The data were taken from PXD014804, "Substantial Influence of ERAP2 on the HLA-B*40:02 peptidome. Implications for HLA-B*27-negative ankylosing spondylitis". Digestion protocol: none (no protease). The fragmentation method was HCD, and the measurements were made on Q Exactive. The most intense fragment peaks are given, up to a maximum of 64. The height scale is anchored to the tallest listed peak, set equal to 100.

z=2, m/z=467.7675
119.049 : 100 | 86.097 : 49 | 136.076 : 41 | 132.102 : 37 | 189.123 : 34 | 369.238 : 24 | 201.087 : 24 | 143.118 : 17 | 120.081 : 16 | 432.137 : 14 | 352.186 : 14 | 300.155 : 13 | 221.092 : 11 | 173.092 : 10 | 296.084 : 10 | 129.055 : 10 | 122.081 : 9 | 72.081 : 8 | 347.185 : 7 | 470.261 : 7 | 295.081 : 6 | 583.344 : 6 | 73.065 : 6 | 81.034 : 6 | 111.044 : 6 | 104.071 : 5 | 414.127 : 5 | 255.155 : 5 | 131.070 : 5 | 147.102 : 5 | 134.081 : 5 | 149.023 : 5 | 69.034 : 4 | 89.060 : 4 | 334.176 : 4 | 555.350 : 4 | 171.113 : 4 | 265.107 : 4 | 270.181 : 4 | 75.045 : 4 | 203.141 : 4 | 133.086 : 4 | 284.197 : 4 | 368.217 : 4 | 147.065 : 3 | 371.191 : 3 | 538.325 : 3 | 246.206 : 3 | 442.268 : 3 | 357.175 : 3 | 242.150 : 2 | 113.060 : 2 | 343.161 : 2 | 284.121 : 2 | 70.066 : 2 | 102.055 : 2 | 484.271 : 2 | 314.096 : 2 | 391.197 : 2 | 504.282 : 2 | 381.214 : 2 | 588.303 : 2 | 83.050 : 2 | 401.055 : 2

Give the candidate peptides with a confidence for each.
AEVLGLYGL (firm)

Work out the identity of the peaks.
132.102 y1 | 189.123 y2 | 352.186 y3 | 201.087 b2 | 300.155 b3 | 470.261 b5 | 583.344 b6 | 171.113 y2-H2O | 334.176 y3-H2O | 173.092 a2 | 442.268 a5 | 555.350 a6 | 270.181 int. VLG | 284.197 int. LGL | 391.197 int. GLYG | 72.081 imm. V | 86.097 imm. L/I | 102.055 imm. E | 136.076 imm. Y

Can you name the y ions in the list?
y1, y2 and y3.

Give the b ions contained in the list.
b2, b3, b5 and b6.